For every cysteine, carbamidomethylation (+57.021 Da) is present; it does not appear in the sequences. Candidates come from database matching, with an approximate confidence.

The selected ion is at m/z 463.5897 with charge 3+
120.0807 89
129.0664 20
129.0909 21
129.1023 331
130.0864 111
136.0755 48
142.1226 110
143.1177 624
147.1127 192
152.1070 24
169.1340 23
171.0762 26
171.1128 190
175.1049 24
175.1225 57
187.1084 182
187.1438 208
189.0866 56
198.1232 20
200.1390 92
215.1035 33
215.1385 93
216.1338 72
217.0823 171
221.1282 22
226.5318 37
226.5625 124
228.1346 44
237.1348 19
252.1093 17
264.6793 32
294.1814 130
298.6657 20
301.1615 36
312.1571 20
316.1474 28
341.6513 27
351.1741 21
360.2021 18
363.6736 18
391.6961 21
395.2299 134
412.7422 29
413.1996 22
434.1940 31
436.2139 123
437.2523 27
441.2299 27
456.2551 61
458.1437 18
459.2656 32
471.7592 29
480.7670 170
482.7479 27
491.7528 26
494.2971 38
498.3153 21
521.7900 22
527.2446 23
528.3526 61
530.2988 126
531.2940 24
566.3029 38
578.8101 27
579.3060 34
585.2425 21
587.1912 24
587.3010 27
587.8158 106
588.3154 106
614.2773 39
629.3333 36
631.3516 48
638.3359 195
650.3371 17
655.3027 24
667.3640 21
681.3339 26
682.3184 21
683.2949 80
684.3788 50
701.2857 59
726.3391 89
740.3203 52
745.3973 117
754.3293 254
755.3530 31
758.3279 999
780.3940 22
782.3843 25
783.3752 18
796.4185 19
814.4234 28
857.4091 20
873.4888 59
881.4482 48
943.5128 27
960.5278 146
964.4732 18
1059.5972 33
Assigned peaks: 147.1127 (y1 +K), 294.1814 (y2 +F), 395.2299 (y3 +T), 494.2971 (y4 +V), 631.3516 (y5 +H), 745.3973 (y6 +N), 873.4888 (y7 +K), 437.2523 (y7++), 960.5278 (y8 +S), 480.7670 (y8++), 1059.5972 (y9 +V), 530.2988 (y9++), 587.8158 (y10++ +D), 638.3359 (y11++ +T), 215.1385 (b2 +IT), 129.1023 (y1-H2O), 130.0864 (y1-NH3), 943.5128 (y8-NH3), 471.7592 (y8-H2O++), 521.7900 (y9-NH3++), 578.8101 (y10-H2O++), 579.3060 (y10-NH3++), 629.3333 (y11-H2O++), 312.1571 (b3-H2O), 187.1438 (a2), 316.1474 (internal TDV), 120.0807 (immonium F), 588.3154 (y10++ isotope)
Rank 1: ITDVSKNHVTFK - 99%
PTMs: none
Molecular formula: C62H101N17O19
Calculated mass: 1387.7460 Da
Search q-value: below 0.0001
Taxon: Fervidobacterium pennivorans
Order not fixed by the main ion series: none

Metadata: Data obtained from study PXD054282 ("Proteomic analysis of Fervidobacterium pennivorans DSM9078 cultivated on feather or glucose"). This one is from Fervidobacterium pennivorans DSM 9078. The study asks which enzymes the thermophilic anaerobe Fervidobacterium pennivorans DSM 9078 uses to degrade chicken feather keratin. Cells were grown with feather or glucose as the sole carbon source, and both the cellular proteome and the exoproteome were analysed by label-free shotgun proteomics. Experimental condition: strain: DSM 9078; genome: CP003260. For digestion, trypsin was used. Note that the instrument was Orbitrap Exploris 480.